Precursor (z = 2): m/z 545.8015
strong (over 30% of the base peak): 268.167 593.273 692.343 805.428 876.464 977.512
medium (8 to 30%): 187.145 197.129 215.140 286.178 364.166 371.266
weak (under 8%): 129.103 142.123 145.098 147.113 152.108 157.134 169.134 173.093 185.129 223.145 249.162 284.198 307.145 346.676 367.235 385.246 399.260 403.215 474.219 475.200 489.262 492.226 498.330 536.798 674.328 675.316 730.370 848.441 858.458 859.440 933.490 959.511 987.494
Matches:
- ITAIVTQGC(+57.02)K, confident
Modifications: carbamidomethylation on C9; Chemical formula: C46H83N13O15S; Bonds covered: 9 of 9; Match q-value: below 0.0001
Interpreted peaks: 876.464 [y8] | 692.343 [y6] | 977.512 [y9] | 593.273 [y5] | 805.428 [y7] | 268.167 [b3-H2O] | 187.145 [a2] | 215.140 [b2] | 197.129 [b2-H2O] | 286.178 [b3] | 364.166 [y3] | 371.266 [a4] | 492.226 [y4] | 157.134 [internal AI-CO] | 385.246 [internal TAIV] | 399.260 [b4] | 536.798 [parent-H2O²⁺] | 475.200 [y4-NH3] | 185.129 [internal AI] | 959.511 [y9-H2O] | 307.145 [y2] | 173.093 [internal TA] | 403.215 [y7²⁺] | 129.103 [y1-H2O] | 674.328 [y6-H2O] | 145.098 [internal TA-CO] | 147.113 [y1] | 284.198 [internal AIV] | 489.262 [y9²⁺] | 859.440 [y8-NH3] | 858.458 [y8-H2O] | 675.316 [y6-NH3] | 346.676 [y6²⁺] | 498.330 [b5]

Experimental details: Proteins were digested with trypsin. Spectra were acquired by HCD fragmentation; the instrument was Orbitrap Fusion Lumos.